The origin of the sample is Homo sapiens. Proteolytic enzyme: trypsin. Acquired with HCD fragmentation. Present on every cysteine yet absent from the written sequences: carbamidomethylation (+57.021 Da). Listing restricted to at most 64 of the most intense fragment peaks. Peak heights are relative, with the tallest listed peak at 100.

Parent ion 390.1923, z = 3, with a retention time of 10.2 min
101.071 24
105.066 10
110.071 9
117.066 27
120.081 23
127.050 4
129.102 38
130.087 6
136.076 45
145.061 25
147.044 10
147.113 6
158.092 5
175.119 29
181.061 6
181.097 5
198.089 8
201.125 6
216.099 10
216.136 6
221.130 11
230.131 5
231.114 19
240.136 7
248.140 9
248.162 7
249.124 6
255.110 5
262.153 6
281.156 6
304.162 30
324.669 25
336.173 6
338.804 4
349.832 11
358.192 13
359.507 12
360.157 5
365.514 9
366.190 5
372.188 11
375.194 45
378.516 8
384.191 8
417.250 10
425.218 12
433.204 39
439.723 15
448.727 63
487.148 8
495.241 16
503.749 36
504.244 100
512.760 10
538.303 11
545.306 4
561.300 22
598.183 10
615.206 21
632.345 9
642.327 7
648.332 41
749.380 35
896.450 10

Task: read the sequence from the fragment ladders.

Precursor (3+) at m/z 390.1923: neutral mass 1167.555 Da.

With water plus a proton (19.018) as the starting point, the y ladder from the C-terminus reads:
y1 175.119: +156.101 = R
y2 304.162: +129.043 = E
y3 433.204: +129.042 = E
y4 561.300: +128.096 = K
y5 648.332: +87.032 = S
y6 749.380: +101.048 = T
y7 896.450: +147.070 = F
Difference between MH+ and the last y ion: 272.11 = an unassigned stretch

These steps get as far as <272.11>FTSKEER, leaving the gaps open.

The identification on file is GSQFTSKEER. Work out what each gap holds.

Gap 272.11 -> GSQ (272.112)
The whole peptide comes to 1167.552 Da, against 1167.555 measured.

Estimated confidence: 0.99
Ion assignments: y1 at 175.12; y2 at 304.16; y3 at 433.20; y4 at 561.30; y4^2 at 281.16; y5 at 648.33; y5^2 at 324.67; y6 at 749.38; y6^2 at 375.19; y7 at 896.45; y7^2 at 448.73; y8^2 at 512.76; b2 at 145.06; y1-NH3 at 158.09; y6-H2O^2 at 366.19; y7-H2O^2 at 439.72; y8-H2O^2 at 503.75; y8-NH3^2 at 504.24; b2-H2O at 127.05; b3-H2O at 255.11; a2 at 117.07; parent-H2O^3 at 384.19; internal SQ-H2O at 198.09; internal SQ at 216.10; internal SK at 216.14; internal FT-CO at 221.13; internal FT-H2O at 231.11; internal FT at 249.12; imm(Q) at 101.07; imm(F) at 120.08